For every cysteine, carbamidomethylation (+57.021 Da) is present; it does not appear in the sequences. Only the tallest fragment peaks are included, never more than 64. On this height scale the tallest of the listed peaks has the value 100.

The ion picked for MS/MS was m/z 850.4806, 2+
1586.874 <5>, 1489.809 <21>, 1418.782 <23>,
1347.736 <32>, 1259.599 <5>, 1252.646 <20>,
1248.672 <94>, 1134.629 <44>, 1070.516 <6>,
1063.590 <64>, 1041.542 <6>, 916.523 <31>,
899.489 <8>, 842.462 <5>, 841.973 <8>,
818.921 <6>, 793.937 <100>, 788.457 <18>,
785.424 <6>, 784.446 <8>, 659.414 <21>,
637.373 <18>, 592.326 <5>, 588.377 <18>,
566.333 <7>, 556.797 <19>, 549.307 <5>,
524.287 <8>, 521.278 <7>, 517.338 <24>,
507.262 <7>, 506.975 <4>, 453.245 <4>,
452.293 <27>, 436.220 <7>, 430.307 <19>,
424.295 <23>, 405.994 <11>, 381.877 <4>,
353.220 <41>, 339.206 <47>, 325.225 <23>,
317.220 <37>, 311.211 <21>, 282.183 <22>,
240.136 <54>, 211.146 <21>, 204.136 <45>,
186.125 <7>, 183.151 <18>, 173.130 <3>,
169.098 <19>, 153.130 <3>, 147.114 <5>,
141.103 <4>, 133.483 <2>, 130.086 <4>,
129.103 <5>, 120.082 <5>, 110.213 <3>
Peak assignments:
120.082  Imm-F
129.103  y1-H2O
130.086  y1-NH3
141.103  internal PA-CO
147.114  y1
169.098  internal PA
183.151  a2
186.125  y2-H2O
204.136  y2
211.146  b2
240.136  internal PAA
282.183  b3
317.220  y3
325.225  a4
339.206  internal PAAV
353.220  b4
424.295  a5
430.307  y4
452.293  b5
517.338  y5
524.287  internal PAAVNA
549.307  b6-NH3
566.333  b6
588.377  y6
637.373  b7
659.414  y7
784.446  b8
785.424  y16-NH3^2
788.457  y8
793.937  y16^2
841.973  precursor-NH3^2
899.489  y9-NH3
916.523  y9
1041.542  b10
1063.590  y10
1134.629  y11
1248.672  y12
1252.646  b13-H2O
1347.736  y13
1418.782  y14
1489.809  y15
1586.874  y16
Sequence: IPAAVNAFQEAASLLGK
Certainty: near certain
Mods: none; Formula: C77H126N20O23; Calculated monoisotopic mass: 1698.9305 Da; Precursor mass error: +9.5 ppm; Protein's organism: Homo sapiens; Precursor neutral mass: 1698.947 Da; Order not fixed by the main ion series: none

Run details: Sample organism: Homo sapiens. The data were collected using HCD fragmentation.